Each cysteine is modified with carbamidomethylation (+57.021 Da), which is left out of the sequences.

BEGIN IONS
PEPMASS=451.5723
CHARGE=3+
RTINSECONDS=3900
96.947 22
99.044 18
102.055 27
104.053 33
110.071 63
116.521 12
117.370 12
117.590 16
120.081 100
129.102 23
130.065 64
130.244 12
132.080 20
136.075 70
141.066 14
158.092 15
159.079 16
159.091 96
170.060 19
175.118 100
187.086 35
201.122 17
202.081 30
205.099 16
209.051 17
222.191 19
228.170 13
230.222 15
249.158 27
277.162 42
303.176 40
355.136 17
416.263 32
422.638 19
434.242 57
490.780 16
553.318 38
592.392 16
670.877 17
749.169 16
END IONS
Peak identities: y(1) 175.118; y(3) 303.176; y(4) 416.263; y(5) 553.318; y(5)++ 277.162; y(8)++ 434.242; y(9)++ 490.780; y(1)-NH3 158.092; b(3)-H2O 355.136; a(1) 102.055; internal-LS 201.122; internal-SN 202.081; H immonium 110.071; W immonium 159.091
Putative IDs:
- EGWLSNLHLGAR - very strong, 99%
Mass error: -3.4 ppm
Share of listed intensity explained: 47%
Source protein: Probable DNA ligase (lig, A0A0K2GHU0)
Residues: 400-411
Organism: Nitrospira moscoviensis
Observed mass: 1351.695 Da
Order taken from the database: E1-W3, S5-L7, G10-A11

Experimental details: The biological material was derived from Nitrospira moscoviensis. Conditions of this sample: run type: fraction series; strain: M-1; genome: NZ_CP011801.1; material: cells; medium: NOB mineral salts medium with nitrite; setting: membrane bioreactor, steady state; extract: soluble protein fraction, high pH reversed-phase fractionated; fraction: high pH fraction 6. The protease here was trypsin. Instrument of acquisition: Q Exactive.